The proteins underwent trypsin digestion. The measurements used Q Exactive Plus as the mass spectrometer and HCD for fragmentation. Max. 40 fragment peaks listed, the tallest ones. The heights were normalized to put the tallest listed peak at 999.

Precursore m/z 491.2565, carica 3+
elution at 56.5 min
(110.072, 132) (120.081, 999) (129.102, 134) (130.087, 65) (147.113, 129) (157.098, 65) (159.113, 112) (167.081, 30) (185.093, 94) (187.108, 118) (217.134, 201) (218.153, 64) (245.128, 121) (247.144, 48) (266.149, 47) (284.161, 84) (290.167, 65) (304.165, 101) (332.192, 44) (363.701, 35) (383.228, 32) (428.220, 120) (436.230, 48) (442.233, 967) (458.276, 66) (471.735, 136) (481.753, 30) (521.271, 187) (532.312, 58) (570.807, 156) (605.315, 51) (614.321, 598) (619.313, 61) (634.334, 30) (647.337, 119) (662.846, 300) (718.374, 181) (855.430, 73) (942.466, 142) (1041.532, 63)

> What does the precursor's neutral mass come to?
Neutral mass = 3 × (m/z − 1.00728) = 1470.748 Da.

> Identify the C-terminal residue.
Residue: lysine (K).

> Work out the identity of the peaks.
{"110.072": "imm H", "120.081": "imm F", "129.102": "y1-H2O+", "130.087": "y1-NH3+", "147.113": "y1+", "157.098": "int. PS-CO", "159.113": "int. SV-CO", "167.081": "int. PS-H2O", "185.093": "int. PS", "187.108": "int. SV", "217.134": "a2+", "218.153": "y2+", "245.128": "b2+", "266.149": "int. PSV-H2O", "284.161": "int. PSV", "304.165": "a3+", "332.192": "y3+", "383.228": "int. PSVV", "428.220": "y8++", "442.233": "y13+++", "471.735": "y9++", "521.271": "y10++", "532.312": "y5+", "570.807": "y11++", "605.315": "y12-H2O++", "614.321": "y12++", "647.337": "y6+", "662.846": "y13++", "718.374": "y7+", "855.430": "y8+", "942.466": "y9+", "1041.532": "y10+"}

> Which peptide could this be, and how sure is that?
FPSVVSHADSLNAK
Confidence: 99%